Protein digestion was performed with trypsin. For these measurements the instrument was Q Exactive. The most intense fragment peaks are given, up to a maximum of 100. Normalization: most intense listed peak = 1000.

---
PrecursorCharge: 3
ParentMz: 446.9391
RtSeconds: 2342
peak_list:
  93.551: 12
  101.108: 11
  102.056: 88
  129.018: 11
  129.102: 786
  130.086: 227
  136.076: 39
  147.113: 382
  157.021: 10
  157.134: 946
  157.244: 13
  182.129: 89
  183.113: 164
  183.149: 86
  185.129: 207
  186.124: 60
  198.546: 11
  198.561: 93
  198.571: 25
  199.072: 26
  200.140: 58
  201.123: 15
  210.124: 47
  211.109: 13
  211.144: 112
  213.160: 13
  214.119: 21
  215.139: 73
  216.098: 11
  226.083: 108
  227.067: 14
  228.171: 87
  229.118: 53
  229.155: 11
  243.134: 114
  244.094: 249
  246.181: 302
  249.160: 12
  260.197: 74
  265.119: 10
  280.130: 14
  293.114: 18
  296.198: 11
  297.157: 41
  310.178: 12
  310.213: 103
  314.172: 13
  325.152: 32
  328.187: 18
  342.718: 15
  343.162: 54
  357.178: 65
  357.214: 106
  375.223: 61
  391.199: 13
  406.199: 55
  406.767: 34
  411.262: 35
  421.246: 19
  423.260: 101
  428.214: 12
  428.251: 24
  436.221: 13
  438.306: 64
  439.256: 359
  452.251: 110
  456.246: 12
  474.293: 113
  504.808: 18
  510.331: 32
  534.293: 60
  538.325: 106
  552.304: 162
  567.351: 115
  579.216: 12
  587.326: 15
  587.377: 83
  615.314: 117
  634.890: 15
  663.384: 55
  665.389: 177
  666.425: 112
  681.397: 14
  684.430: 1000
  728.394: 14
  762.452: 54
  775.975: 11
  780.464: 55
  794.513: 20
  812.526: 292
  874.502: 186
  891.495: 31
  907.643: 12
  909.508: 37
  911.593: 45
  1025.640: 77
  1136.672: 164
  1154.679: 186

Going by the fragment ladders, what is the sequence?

For precursor m/z 446.9391 and charge 3+: neutral mass 1337.795 Da.

The y-ion series, read from the C-terminus, with a start of 19.018 (water plus a proton):
y1 147.113: +128.095 = K
y2 246.181: +99.068 = V
y3 375.223: +129.042 = E
y4 474.293: +99.070 = V
y5 587.377: +113.084 = L/I
y6 684.430: +97.053 = P
y7 812.526: +128.096 = K
y8 911.593: +99.067 = V
y9 1025.640: +114.047 = N
y10 1154.679: +129.039 = E
From the last y ion to the intact peptide (MH+): 184.12 = a gap, perhaps A + L/I

b series from the N-terminal end, starting value H+ (1.007):
b2 185.129: +184.122 = a gap, perhaps A + L/I
b3 314.172: +129.043 = E
b4 428.214: +114.042 = N

From these steps alone: (184.122 Da)ENVKPLVEVK. Mass does not tell L from I, so L stands for either.

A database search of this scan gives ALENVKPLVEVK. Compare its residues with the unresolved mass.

184.122 = AL (calculated 184.121)
The peptide's calculated mass is 1337.792 Da.

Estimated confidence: secure
Fragment ions: 147.113 [y1], 246.181 [y2], 375.223 [y3], 474.293 [y4], 587.377 [y5], 684.430 [y6], 342.718 [y6++], 812.526 [y7], 406.767 [y7++], 911.593 [y8], 1025.640 [y9], 1154.679 [y10], 423.260 [y11+++], 185.129 [b2], 314.172 [b3], 428.214 [b4], 129.102 [y1-H2O], 130.086 [y1-NH3], 228.171 [y2-H2O], 229.155 [y2-NH3], 357.214 [y3-H2O], 666.425 [y6-H2O], 794.513 [y7-H2O], 504.808 [y9-NH3++], 1136.672 [y10-H2O], 157.134 [a2], 183.149 [internal-PL-CO], 186.124 [internal-NV-CO], 201.123 [internal-VE-CO], 211.109 [internal-VE-H2O], 211.144 [internal-PL], 213.160 [internal-LV], 214.119 [internal-NV], 215.139 [internal-LE-CO], 216.098 [internal-EN-CO], 226.083 [internal-EN-H2O], 229.118 [internal-VE], 243.134 [internal-LE], 244.094 [internal-EN], 310.178 [internal-VEV-H2O], 310.213 [internal-PLV], 325.152 [internal-ENV-H2O], 328.187 [internal-VEV], 343.162 [internal-ENV], 357.178 [internal-LEN], 438.306 [internal-VKPL], 439.256 [internal-PLVE], 456.246 [internal-LENV], 538.325 [internal-PLVEV], 101.108 [immonium K], 102.056 [immonium E]